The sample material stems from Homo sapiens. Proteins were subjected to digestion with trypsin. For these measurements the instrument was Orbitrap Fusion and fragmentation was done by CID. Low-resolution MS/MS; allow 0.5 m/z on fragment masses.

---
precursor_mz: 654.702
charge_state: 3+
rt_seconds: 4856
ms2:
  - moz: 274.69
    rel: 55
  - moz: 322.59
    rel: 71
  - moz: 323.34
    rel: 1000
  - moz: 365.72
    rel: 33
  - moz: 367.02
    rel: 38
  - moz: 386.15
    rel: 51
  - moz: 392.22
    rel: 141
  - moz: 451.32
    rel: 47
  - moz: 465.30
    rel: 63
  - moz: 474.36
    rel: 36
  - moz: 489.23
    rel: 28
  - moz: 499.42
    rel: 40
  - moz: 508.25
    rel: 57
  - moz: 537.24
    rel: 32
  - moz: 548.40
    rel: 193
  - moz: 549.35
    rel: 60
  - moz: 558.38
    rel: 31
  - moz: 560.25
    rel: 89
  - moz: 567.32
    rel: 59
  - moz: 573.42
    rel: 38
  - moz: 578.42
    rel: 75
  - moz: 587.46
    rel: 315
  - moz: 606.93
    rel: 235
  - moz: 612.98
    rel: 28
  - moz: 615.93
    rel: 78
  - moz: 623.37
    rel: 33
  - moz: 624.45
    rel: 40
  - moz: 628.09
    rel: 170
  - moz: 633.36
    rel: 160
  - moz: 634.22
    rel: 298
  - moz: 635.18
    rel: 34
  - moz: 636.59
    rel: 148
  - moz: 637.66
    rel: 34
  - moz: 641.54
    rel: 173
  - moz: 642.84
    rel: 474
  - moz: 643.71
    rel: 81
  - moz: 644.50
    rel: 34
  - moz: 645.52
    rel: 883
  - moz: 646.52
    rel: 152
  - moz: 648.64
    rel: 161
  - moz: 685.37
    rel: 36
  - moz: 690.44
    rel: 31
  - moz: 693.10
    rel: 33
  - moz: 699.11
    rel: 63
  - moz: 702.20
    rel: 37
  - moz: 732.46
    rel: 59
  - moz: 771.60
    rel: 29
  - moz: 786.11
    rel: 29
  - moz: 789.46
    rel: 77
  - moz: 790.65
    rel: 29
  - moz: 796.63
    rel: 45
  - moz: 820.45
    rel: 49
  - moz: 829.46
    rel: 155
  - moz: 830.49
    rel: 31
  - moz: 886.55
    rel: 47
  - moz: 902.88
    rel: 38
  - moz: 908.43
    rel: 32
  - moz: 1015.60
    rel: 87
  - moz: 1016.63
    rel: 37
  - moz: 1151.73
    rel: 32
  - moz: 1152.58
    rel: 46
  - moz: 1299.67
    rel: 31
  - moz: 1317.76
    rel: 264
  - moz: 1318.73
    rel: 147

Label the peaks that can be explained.
ion	m/z
y2^2+	274.69
y3^2+	323.34
b1	392.22
y1	451.32
y7^2+	474.36
b2	489.23
b8^2+	508.25
y2	548.40
y2 iso1	549.35
y9^2+	567.32
b10^2+	587.46
b11-18^2+	606.93
b11^2+	615.93
b4	633.36
y3	645.52
y3 iso1	646.52
parent-18^3+	648.64
y4	732.46
y14^2+	786.11
y5	789.46
y5 iso1	790.65
b6	829.46
b6 iso1	830.49
b7	886.55
b8	1015.60
b8 iso1	1016.63
b12-18	1299.67
b12	1317.76
b12 iso1	1318.73

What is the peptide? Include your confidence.
[+304.2071]-SPGSPVGEGTGSPPK[+304.2071] [99%]

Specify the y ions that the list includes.
y1, y2, y3, y4, y5, y7, y9 and y14.

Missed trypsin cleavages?
No.